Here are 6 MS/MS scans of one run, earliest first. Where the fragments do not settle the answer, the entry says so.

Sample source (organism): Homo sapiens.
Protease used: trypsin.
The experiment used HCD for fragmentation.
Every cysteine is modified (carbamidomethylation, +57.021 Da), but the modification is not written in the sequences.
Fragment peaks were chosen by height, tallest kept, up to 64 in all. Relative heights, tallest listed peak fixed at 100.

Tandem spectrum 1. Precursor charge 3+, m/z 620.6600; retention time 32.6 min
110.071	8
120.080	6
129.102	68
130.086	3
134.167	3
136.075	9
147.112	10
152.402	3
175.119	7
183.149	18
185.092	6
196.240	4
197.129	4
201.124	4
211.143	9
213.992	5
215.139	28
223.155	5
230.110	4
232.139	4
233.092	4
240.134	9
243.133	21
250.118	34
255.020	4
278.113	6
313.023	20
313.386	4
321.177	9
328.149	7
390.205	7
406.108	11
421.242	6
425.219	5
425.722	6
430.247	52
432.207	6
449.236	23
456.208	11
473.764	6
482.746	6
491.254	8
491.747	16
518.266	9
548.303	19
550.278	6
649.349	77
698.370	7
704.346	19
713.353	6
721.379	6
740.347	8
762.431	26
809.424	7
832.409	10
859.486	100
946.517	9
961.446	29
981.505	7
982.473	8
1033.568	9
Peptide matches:
#1 LEKPETQSSPITVQSSK picked at isotope +1: 70%
#2 LEKPETQ(deam)SSPITVQSSK: 15%
Deamidation and a 13C precursor both add about 1 Da.
What each peak is (first sequence):
m/z 129.102: y1-H2O
m/z 130.086: y1-NH3
m/z 147.112: y1
m/z 183.149: int(PI-CO)
m/z 185.092: int(SP)
m/z 201.124: int(TV)
m/z 211.143: int(PI)
m/z 215.139: a2
m/z 243.133: b2
m/z 321.177: y3
m/z 328.149: int(PET)
m/z 421.242: y8-H2O²⁺
m/z 430.247: y8²⁺
m/z 432.207: y4-NH3
m/z 449.236: y4
m/z 456.208: int(PETQ)
m/z 473.764: y9²⁺
m/z 491.747: b9-H2O²⁺
m/z 548.303: y5
m/z 649.349: y6
m/z 698.370: b6
m/z 762.431: y7
m/z 859.486: y8
m/z 946.517: y9
m/z 982.473: b9-H2O

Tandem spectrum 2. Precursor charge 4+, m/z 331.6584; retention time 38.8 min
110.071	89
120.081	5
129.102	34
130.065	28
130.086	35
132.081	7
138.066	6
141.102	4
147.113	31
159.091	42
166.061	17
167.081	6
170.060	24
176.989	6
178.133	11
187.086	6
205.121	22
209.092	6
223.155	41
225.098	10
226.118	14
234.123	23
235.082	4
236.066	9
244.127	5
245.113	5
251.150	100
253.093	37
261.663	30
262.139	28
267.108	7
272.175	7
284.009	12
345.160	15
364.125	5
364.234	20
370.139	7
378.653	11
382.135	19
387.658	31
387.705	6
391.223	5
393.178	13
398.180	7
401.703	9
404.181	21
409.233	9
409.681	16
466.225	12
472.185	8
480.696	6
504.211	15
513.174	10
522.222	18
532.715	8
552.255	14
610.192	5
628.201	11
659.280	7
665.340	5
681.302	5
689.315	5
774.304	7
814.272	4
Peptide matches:
#1 LHLWDHEMN(deam)K: 99%
Cleavages seen: 9 of 9
What each peak is:
m/z 110.071: Imm-H
m/z 129.102: y1-H2O
m/z 130.086: y1-NH3
m/z 147.113: y1
m/z 159.091: Imm-W
m/z 223.155: a2
m/z 225.098: int(DH-CO)
m/z 244.127: y2-H2O
m/z 245.113: y2-NH3
m/z 251.150: b2
m/z 253.093: int(DH)
m/z 262.139: y2
m/z 267.108: int(HE)
m/z 364.125: int(DHE-H2O)
m/z 364.234: b3
m/z 378.653: y6-H2O²⁺
m/z 382.135: int(DHE)
m/z 387.658: y6²⁺
m/z 393.178: y3
m/z 401.703: b6²⁺
m/z 404.181: y9³⁺
m/z 466.225: b7²⁺
m/z 472.185: y7-NH3²⁺
m/z 480.696: y7²⁺
m/z 504.211: y4-H2O
m/z 513.174: int(DHEM)
m/z 522.222: y4
m/z 552.255: int(HLWD)
m/z 659.280: y5
m/z 665.340: b5
m/z 774.304: y6

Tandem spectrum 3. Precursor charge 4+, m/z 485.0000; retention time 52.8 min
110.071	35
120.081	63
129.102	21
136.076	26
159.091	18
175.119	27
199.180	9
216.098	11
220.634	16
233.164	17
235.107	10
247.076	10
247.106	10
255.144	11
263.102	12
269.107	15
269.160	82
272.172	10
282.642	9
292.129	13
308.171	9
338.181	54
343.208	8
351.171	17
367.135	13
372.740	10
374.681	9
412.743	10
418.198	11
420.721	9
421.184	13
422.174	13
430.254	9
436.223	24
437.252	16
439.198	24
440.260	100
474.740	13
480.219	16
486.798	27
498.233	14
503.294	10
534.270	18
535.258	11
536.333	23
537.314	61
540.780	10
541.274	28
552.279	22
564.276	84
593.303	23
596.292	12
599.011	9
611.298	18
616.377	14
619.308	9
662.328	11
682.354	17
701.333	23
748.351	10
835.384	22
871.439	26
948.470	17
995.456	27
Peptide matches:
#1 QYFLLSSQVGLHPEYR: 90%
Cleavages seen: 9 of 15
What each peak is:
m/z 110.071: Imm-H
m/z 120.081: Imm-F
m/z 136.076: Imm-Y
m/z 175.119: y1
m/z 216.098: int(SQ)
m/z 282.642: y4²⁺
m/z 292.129: b2
m/z 308.171: int(GLH)
m/z 338.181: y2
m/z 351.171: y5²⁺
m/z 421.184: b3-H2O
m/z 422.174: b3-NH3
m/z 436.223: y7²⁺
m/z 439.198: b3
m/z 534.270: b4-H2O
m/z 535.258: b4-NH3
m/z 540.780: y9-H2O²⁺
m/z 541.274: y9-NH3²⁺
m/z 552.279: b4
m/z 564.276: y4
m/z 593.303: y10²⁺
m/z 701.333: y5
m/z 871.439: y7

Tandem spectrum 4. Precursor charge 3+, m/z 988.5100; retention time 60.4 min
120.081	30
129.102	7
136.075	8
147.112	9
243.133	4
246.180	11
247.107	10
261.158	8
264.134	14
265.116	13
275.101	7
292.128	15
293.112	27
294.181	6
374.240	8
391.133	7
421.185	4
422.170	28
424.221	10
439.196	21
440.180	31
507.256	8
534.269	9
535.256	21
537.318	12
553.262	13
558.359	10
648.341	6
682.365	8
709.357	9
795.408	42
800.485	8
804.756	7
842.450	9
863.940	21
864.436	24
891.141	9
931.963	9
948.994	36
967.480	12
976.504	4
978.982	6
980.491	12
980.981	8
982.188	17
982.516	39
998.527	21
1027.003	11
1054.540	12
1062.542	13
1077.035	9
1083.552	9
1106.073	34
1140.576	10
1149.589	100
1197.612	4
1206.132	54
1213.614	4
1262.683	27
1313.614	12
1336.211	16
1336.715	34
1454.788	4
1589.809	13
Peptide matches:
#1 Q(deam)YFLLSSQVGLHPEYREDLEALQVK: 85%
#2 QYFLLSSQVGLHPEYREDLEALQVK picked at isotope +1: 15%
Deamidation and a 13C precursor both add about 1 Da.
Cleavages seen: 16 of 24
What each peak is (first sequence):
m/z 120.081: Imm-F
m/z 129.102: y1-H2O
m/z 136.075: Imm-Y
m/z 147.112: y1
m/z 243.133: int(LE)
m/z 246.180: y2
m/z 261.158: int(FL)
m/z 265.116: a2
m/z 275.101: b2-H2O
m/z 293.112: b2
m/z 374.240: y3
m/z 422.170: b3-H2O
m/z 424.221: int(YFL)
m/z 440.180: b3
m/z 535.256: b4-H2O
m/z 553.262: b4
m/z 558.359: y5
m/z 648.341: b5-H2O
m/z 682.365: y11²⁺
m/z 795.408: y13²⁺
m/z 800.485: y7
m/z 863.940: y14²⁺
m/z 864.436: y14²⁺+i
m/z 891.141: y23³⁺
m/z 948.994: y16²⁺
m/z 982.516: p-H2O³⁺
m/z 998.527: y17²⁺
m/z 1062.542: y18²⁺
m/z 1106.073: y19²⁺
m/z 1140.576: y20-H2O²⁺
m/z 1149.589: y20²⁺
m/z 1197.612: y21-NH3²⁺
m/z 1206.132: y21²⁺
m/z 1262.683: y22²⁺
m/z 1336.211: y23²⁺
m/z 1336.715: y23²⁺+i
m/z 1589.809: y13

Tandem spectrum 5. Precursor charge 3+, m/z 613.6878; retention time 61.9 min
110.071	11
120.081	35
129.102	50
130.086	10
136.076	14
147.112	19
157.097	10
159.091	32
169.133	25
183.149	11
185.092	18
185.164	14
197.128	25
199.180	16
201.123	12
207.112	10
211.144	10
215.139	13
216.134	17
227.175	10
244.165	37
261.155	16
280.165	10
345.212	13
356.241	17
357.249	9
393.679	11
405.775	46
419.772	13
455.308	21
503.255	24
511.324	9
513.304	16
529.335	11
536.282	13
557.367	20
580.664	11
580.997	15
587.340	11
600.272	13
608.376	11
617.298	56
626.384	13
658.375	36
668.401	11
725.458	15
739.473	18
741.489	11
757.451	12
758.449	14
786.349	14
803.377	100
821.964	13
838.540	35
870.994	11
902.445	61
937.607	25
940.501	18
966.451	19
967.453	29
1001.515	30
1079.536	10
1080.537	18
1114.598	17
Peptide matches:
#1 VPSLSKLLVVWNNQNK: 99%
Cleavages seen: 10 of 15
What each peak is:
m/z 129.102: y1-H2O
m/z 130.086: y1-NH3
m/z 147.112: y1
m/z 157.097: int(PS-CO)
m/z 159.091: Imm-W
m/z 169.133: a2
m/z 185.092: int(PS)
m/z 197.128: b2
m/z 199.180: int(LL-CO)
m/z 201.123: int(SL)
m/z 216.134: int(SK)
m/z 227.175: int(LL)
m/z 261.155: y2
m/z 393.679: y6-NH3²⁺
m/z 419.772: b8²⁺
m/z 503.255: y4
m/z 513.304: int(PSLSK)
m/z 580.664: y15³⁺
m/z 580.997: y15³⁺+i
m/z 600.272: y5-NH3
m/z 617.298: y5
m/z 626.384: int(PSLSKL)
m/z 725.458: b7
m/z 786.349: y6-NH3
m/z 803.377: y6
m/z 821.964: y14²⁺
m/z 838.540: b8
m/z 902.445: y7
m/z 937.607: b9
m/z 1001.515: y8
m/z 1114.598: y9

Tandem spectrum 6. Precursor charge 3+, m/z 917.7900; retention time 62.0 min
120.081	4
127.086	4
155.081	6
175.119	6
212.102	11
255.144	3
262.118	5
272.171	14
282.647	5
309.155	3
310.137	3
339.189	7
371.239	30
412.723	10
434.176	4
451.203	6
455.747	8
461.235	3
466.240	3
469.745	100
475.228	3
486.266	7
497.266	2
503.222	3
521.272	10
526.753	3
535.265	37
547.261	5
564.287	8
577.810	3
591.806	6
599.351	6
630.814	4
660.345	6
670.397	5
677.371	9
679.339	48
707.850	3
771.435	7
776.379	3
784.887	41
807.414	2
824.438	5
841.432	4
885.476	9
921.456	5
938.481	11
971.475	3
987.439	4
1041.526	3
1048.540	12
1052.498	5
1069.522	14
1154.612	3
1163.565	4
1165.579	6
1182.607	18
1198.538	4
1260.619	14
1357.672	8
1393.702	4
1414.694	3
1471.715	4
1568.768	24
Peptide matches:
#1 (ac)-GTNHLLFNMLPGGPPDYNTALDVPR: 99%
Cleavages seen: 15 of 24
What each peak is:
m/z 120.081: Imm-F
m/z 127.086: int(PG-CO)
m/z 155.081: int(PG)
m/z 175.119: y1
m/z 212.102: int(PGG)
m/z 255.144: y2-NH3
m/z 262.118: int(FN)
m/z 272.171: y2
m/z 309.155: int(PGGP)
m/z 310.137: int(PPD)
m/z 371.239: y3
m/z 434.176: b4-H2O
m/z 461.235: b8-H2O²⁺
m/z 466.240: int(TNHL)
m/z 486.266: y4
m/z 526.753: b9-H2O²⁺
m/z 547.261: b5-H2O
m/z 599.351: y5
m/z 630.814: y11²⁺
m/z 660.345: b6-H2O
m/z 679.339: y12²⁺
m/z 707.850: y13²⁺
m/z 771.435: y7
m/z 776.379: y15-NH3²⁺
m/z 784.887: y15²⁺
m/z 807.414: b7-H2O
m/z 841.432: y16²⁺
m/z 885.476: y8
m/z 921.456: b8-H2O
m/z 1048.540: y9
m/z 1052.498: b9-H2O
m/z 1163.565: y10
m/z 1165.579: b10-H2O
m/z 1260.619: y11
m/z 1357.672: y12
m/z 1414.694: y13
m/z 1471.715: y14
m/z 1568.768: y15